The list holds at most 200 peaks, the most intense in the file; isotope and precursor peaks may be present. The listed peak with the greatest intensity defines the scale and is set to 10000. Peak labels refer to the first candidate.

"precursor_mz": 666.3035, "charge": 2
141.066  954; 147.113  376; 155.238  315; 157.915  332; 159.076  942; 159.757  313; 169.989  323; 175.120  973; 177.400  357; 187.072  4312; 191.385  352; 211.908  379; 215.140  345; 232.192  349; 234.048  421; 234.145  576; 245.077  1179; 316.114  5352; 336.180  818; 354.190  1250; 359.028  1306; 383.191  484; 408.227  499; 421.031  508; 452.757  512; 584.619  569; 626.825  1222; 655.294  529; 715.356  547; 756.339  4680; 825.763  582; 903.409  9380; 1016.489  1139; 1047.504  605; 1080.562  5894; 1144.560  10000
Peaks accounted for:
* 147.113 = y1+ +K
* 234.145 = y2+ +S
* 655.294 = y5+ +EYE
* 756.339 = y6+ +T
* 903.409 = y7+ +F
* 1016.489 = y8+ +L
* 187.072 = b2+ +AD
* 316.114 = b3+ +E
* 159.076 = a2+
* 245.077 = internal-DE
Candidate sequences:
1) ADELFTEYESK, probability 0.99
Formula: C59H86N12O23; Calculated monoisotopic mass: 1330.5929 Da; Explained intensity: 49%; Backbone bonds with an ion: 7 of 10; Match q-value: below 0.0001; Taxon: Mus musculus; Measured neutral mass: 1330.592 Da; Residues the ladder does not order: A1-D2, E7-E9

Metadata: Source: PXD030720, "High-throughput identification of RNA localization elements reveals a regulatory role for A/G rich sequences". Sample: Mus musculus. Sample conditions: material: RNA pull-down eluate from differentiated neuronal cell lysate; extract: desthiobiotinylated RNA affinity purification. The proteins underwent trypsin digestion. The peptides were measured on Q Exactive HF. Fragment peaks have been charge-reduced to 1+ wherever their charge could be determined.